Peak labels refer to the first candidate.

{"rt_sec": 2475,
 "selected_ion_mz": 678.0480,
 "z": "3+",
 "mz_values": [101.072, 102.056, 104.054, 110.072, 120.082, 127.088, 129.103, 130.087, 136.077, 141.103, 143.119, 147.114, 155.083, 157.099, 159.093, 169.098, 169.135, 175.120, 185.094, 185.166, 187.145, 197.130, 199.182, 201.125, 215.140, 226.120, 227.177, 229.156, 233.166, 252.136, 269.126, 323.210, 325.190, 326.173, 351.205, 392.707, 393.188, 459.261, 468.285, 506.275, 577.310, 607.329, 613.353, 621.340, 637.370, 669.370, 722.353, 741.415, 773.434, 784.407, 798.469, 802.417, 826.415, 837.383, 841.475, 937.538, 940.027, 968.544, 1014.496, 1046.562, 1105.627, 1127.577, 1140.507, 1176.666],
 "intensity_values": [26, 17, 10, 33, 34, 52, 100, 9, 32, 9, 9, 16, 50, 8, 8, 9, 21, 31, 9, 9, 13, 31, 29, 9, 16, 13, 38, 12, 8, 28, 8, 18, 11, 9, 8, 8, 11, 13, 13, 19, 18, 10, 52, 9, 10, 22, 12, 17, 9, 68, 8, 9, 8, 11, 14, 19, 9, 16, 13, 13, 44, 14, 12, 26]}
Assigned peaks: y1 = 175.120 | y5 = 613.353 | y6 = 741.415 | y8 = 937.538 | y10 = 1105.627 | y11 = 1176.666 | y16++ = 841.475 | b2 = 155.083 | b3 = 252.136 | b4 = 351.205 | a2 = 127.088 | a4 = 323.210 | int PVQ = 325.190 | int PASH = 393.188 | int PASHI = 506.275 | int PASHIA = 577.310 | Q immonium = 101.072 | M immonium = 104.054 | H immonium = 110.072
Top candidate: GPPVPASHIAPAPVQPPMIR
Reliability: 90%
Modified residues: none; Theoretical neutral mass: 2031.1088 Da; Precursor neutral mass: 2031.122 Da; Order not shown by the fragments: G1-P2, P5-I9, P11-A12, P13-V14, P16-I19

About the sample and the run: In terms of species, the sample is from Homo sapiens. The study identifies chromatin-bound proteins interacting with ARID1A, BRG1 and estrogen receptor alpha in MCF7 breast cancer cells, and with estrogen receptor alpha in ER-positive patient-derived xenografts, using RIME (rapid immunoprecipitation mass spectrometry of endogenous proteins). IgG pull-downs serve as controls, and xenograft samples were quantified by TMT-multiplexed qPLEX-RIME. Experimental condition: treatment: BRG1 immunoprecipitation; extract: chromatin-bound proteins (RIME); method: Q Exactive HF, data-dependent MS2, label-free. Proteins were cut into peptides with trypsin. The fragmentation method was HCD.